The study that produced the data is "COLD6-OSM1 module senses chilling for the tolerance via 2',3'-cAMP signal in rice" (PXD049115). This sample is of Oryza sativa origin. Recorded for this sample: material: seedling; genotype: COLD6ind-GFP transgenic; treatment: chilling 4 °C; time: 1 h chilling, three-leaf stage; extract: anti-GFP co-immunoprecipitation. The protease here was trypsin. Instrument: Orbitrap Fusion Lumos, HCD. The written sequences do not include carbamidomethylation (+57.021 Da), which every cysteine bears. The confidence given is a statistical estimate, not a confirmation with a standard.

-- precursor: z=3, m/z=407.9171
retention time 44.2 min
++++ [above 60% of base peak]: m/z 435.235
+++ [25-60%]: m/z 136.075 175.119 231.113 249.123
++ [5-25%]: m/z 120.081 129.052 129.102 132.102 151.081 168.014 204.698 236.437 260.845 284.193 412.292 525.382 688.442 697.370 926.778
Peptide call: KAVIIYVPYR, very high
Modifications: none
Chemical formula: C60H96N14O13
Calculated monoisotopic mass: 1220.7281 Da
Explained intensity: 53%
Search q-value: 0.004
Protein's organism: Oryza sativa
Precursor neutral mass: 1220.729 Da
Interpreted peaks:
175.119: y(1)
435.235: y(3)
697.370: y(5)
412.292: b(4)
525.382: b(5)
688.442: b(6)
136.075: imm. Y